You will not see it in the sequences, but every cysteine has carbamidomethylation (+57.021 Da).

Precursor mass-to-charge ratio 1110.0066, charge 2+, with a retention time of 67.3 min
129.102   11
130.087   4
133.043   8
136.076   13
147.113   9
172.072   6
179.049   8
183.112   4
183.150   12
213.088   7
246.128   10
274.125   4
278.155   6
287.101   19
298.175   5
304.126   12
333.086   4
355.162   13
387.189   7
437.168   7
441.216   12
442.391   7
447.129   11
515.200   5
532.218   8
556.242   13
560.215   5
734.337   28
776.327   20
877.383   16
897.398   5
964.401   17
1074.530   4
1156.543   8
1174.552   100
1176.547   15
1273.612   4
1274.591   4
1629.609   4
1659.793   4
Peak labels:
147.11 → y1
278.16 → y2
441.22 → y3
556.24 → y4
776.33 → y6
877.38 → y7
964.40 → y8
1174.55 → y10
1273.61 → y11
1659.79 → y15
172.07 → b3
287.10 → b4
447.13 → b5
560.22 → b6
129.10 → y1-H2O
130.09 → y1-NH3
1156.54 → y10-H2O
532.22 → a6
298.18 → PLS internal
333.09 → GDC internal
387.19 → IASD internal
437.17 → TGYD internal
133.04 → imm C(cam)
136.08 → imm Y
Putative peptide: GGGDCIASDLVPLSTGYDYMK
How sure: 0.99
Formula: C95H147N23O34S2
Calculated monoisotopic mass: 2217.9922 Da
Mass error: +2.9 ppm
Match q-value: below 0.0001
Protein match: ATP-grasp domain-containing protein (TPHV1_10085, A0A0B7GSD6)
Protein positions: 273-293
Observed mass: 2217.999 Da
Order taken from the database: A7-L10, P12-L13, G16-Y17

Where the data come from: Sample conditions: material: cell pellet. Proteolytic enzyme: trypsin. Spectrometer: Q Exactive.